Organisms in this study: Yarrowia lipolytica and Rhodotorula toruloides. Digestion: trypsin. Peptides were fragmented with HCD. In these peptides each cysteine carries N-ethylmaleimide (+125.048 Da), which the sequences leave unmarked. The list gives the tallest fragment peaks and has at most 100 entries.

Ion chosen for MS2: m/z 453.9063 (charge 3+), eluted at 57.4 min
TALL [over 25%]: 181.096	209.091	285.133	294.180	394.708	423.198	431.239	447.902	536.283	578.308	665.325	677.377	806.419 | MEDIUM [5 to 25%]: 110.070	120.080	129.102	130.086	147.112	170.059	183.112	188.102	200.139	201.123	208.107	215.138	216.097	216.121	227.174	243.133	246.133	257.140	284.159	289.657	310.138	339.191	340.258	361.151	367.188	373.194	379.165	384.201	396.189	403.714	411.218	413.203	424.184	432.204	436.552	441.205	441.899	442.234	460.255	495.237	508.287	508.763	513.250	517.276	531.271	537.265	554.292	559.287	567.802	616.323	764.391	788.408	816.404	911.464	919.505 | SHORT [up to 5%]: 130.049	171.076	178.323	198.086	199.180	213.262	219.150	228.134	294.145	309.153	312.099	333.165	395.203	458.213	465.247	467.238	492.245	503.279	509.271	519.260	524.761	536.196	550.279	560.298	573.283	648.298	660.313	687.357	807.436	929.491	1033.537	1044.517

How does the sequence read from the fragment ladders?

The precursor's neutral mass is 1358.697 Da, given m/z 453.9063 and charge 3+.

For the y series, read from the C-terminus and start from water plus a proton (19.018):
y1 147.112: +128.094 = K
y2 294.180: +147.068 = F
y3 431.239: +137.059 = H
y4 578.308: +147.069 = F
y5 677.377: +99.069 = V
y6 806.419: +129.042 = E
y7 919.505: +113.086 = L/I
y8 1033.537: +114.032 = N
Between the last y ion and the whole peptide (MH+): 326.17 = unidentified residues

b series, N-terminal residue first, counted from a proton (1.007):
b ion 441.205: +440.198 = unidentified residues
b ion 554.292: +113.087 = L/I

These singly charged ions give only part of the sequence: (326.17 Da)NLEVFHFK. L is written for L/I.

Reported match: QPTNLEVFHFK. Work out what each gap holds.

- QPT: calculated 326.159, observed 326.17
The peptide's calculated mass is 1358.698 Da.

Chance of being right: 0.99
Annotation:
m/z 110.070: H immonium
m/z 120.080: F immonium
m/z 129.102: y1-H2O
m/z 130.086: y1-NH3
m/z 147.112: y1
m/z 188.102: internal TN-CO
m/z 198.086: internal TN-H2O
m/z 200.139: internal NL-CO
m/z 208.107: b2-H2O
m/z 209.091: b2-NH3
m/z 215.138: internal LE-CO
m/z 216.097: internal TN
m/z 216.121: y3++
m/z 228.134: internal NL
m/z 243.133: internal LE
m/z 257.140: internal FH-CO
m/z 285.133: internal FH
m/z 289.657: y4++
m/z 294.180: y2
m/z 309.153: b3-H2O
m/z 310.138: b3-NH3
m/z 339.191: y5++
m/z 384.201: internal VFH
m/z 394.708: y6-H2O++
m/z 395.203: y6-NH3++
m/z 403.714: y6++
m/z 411.218: y10+++
m/z 423.198: b4-H2O
m/z 424.184: b4-NH3
m/z 431.239: y3
m/z 432.204: internal FHF
m/z 441.205: b4
m/z 447.902: p-H2O+++
m/z 460.255: y7++
m/z 508.763: y8-NH3++
m/z 517.276: y8++
m/z 524.761: b9-H2O++
m/z 531.271: internal VFHF
m/z 536.283: b5-H2O
m/z 537.265: b5-NH3
m/z 554.292: b5
m/z 559.287: y9-NH3++
m/z 560.298: y4-H2O
m/z 567.802: y9++
m/z 578.308: y4
m/z 616.323: y10++
m/z 665.325: b6-H2O
m/z 677.377: y5
m/z 764.391: b7-H2O
m/z 788.408: y6-H2O
m/z 806.419: y6
m/z 911.464: b8-H2O
m/z 919.505: y7
m/z 1033.537: y8